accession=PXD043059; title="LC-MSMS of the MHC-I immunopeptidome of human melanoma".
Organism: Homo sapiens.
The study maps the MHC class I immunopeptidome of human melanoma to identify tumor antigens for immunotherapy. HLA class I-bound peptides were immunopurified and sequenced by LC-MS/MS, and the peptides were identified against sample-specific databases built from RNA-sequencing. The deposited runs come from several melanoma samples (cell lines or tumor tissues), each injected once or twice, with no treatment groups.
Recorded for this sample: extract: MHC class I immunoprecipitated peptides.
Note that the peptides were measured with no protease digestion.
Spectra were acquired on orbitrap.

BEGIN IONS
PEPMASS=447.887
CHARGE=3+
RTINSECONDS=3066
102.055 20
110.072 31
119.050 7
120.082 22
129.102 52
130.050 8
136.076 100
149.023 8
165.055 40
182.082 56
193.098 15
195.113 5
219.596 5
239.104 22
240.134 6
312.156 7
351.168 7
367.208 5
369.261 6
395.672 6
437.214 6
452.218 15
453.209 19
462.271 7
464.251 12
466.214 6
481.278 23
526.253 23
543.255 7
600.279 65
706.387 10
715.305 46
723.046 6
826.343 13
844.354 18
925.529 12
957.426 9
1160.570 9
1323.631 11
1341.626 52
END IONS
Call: QQKLEDFRDY
Assignment confidence: very high
Mods: none | Elemental formula: C59H88N16O20 | Matched intensity: 51% | Precursor neutral mass: 1340.639 Da | Residues the ladder does not order: Q1-K3, R8-D9
Peak identities:
102.055 → immonium E
120.082 → immonium F
136.076 → immonium Y
182.082 → y(1)
367.208 → b(3)-18
453.209 → y(3)
481.278 → b(4)-17
600.279 → y(4)
715.305 → y(5)
826.343 → y(6)-18
844.354 → y(6)
957.426 → y(7)
1160.570 → b(9)